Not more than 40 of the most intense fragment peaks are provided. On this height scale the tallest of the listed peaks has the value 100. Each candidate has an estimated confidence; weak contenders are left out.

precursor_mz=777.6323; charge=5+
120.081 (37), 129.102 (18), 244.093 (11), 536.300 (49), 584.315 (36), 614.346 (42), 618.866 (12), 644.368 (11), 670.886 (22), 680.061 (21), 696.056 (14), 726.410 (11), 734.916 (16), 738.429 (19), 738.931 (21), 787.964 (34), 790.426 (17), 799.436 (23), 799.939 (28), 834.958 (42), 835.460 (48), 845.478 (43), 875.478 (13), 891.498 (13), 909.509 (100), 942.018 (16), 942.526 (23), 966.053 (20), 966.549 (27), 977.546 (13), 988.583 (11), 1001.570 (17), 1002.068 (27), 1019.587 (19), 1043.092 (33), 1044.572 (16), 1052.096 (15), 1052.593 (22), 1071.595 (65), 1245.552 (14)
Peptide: RPLLVACDLVRPAAVDQLATLAEQIGVPVYKPAPGSR
P(correct): 90%
Elemental formula: C174H291N49O49S | Calculated mass: 3883.1506 Da | Intensity explained: 87% | Bond coverage: 17 of 36 | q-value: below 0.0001 | From protein: Signal recognition particle protein (ffh, B2UPS9) | Residues: 128-164 | Species: Akkermansia muciniphila | Order taken from the database: R1-C7, D8-R11, P12-A14, G26-V27, P28-V29, Y30-K31, P32-R37
Labelled peaks:
120.081 37 ?
129.102 18 ?
244.093 11 internal-DQ
536.300 49 y10++
584.315 36 y6
614.346 42 y12++
618.866 12 b11++
644.368 11 b18+++
670.886 22 y13++
680.061 21 ?
696.056 14 ?
726.410 11 y14-NH3++
734.916 16 y14++
738.429 19 b14++
738.931 21 b14++ M+1
787.964 34 b15++
790.426 17 y15-H2O++
799.436 23 y15++
799.939 28 y15++ M+1
834.958 42 y16++
835.460 48 y16++ M+1
845.478 43 b16++
875.478 13 y8
891.498 13 y17++
909.509 100 b17++
942.018 16 y18++
942.526 23 y18++ M+1
966.053 20 b18++
966.549 27 b18++ M+1
977.546 13 y19++
988.583 11 ?
1001.570 17 b19++
1002.068 27 b19++ M+1
1019.587 19 ?
1043.092 33 b20-H2O++
1044.572 16 y30+++
1052.096 15 b20++
1052.593 22 b20++ M+1
1071.595 65 y10
1245.552 14 ?

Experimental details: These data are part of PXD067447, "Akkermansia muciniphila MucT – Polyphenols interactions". Sample origin: Akkermansia muciniphila ATCC BAA-835. Sample details: strain: MucT (ATCC BAA-835); material: cells; medium: basal medium; treatment: vehicle control; time: 21 h. The digestion used trypsin. Spectra from Orbitrap Exploris 480, fragmentation method HCD.